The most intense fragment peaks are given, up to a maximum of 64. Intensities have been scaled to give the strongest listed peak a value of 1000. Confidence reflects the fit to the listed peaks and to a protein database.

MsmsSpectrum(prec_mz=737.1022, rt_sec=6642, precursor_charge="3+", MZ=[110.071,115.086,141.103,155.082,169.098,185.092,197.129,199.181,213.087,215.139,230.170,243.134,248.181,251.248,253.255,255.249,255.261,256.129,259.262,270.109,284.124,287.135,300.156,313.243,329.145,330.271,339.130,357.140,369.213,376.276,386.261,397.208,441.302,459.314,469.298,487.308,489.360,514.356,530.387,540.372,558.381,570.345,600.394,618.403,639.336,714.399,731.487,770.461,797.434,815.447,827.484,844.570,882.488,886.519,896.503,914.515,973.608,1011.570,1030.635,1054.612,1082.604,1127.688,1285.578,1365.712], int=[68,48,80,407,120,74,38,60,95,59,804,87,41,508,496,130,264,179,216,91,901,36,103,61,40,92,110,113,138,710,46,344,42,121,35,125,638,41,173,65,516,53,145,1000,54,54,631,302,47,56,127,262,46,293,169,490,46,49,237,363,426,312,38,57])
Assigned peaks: 376.28 y1+ +K[+229.1629], 489.36 y2+ +I, 618.40 y3+ +E, 731.49 y4+ +I, 844.57 y5+ +L, 973.61 y6+ +E, 487.31 y6++, 1030.64 y7+ +G, 1127.69 y8+ +P, 558.38 b3+ +VTK[+229.1629], 770.46 b5+ +PD, 827.48 b6+ +G, 914.52 b7+ +S, 1011.57 b8+ +P, 1082.60 b9+ +A, 1365.71 b12+ +PGE, 600.39 y3-H2O+, 540.37 b3-H2O+, 896.50 b7-H2O+, 530.39 a3+, 886.52 a7+, 1054.61 a9+, 141.10 internal-PA-CO, 155.08 internal-PG, 169.10 internal-PA, 185.09 internal-SP, 213.09 internal-PD, 215.14 internal-EL-CO, 243.13 internal-EL, 256.13 internal-SPA, 270.11 internal-PDG, 284.12 internal-PGE, 300.16 internal-GEL, 357.14 internal-PDGS, 397.21 internal-PGEL, 441.30 internal-TK[+229.1629]-H2O, 459.31 internal-TK[+229.1629], 570.35 internal-K[+229.1629]PD, 639.34 internal-PGELIE, 230.17 intact tag
Possible identities:
  VTK[+229.1629]PDGSPAPGELIEIK[+229.1629]: 99%
PTMs: a TMT 6/10/11-plex tag on K3 and a TMT 6/10/11-plex tag on K17; Formula: C94[13C]8H171N21[15N]2O30; Explained intensity: 80%; Bonds covered: 13 of 16; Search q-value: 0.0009; Taxon: Mytilus galloprovincialis

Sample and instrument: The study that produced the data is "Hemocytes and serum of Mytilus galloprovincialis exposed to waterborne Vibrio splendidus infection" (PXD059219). The analysed material came from Mytilus galloprovincialis. Digestion protease: trypsin. Data acquired on LTQ Orbitrap Elite.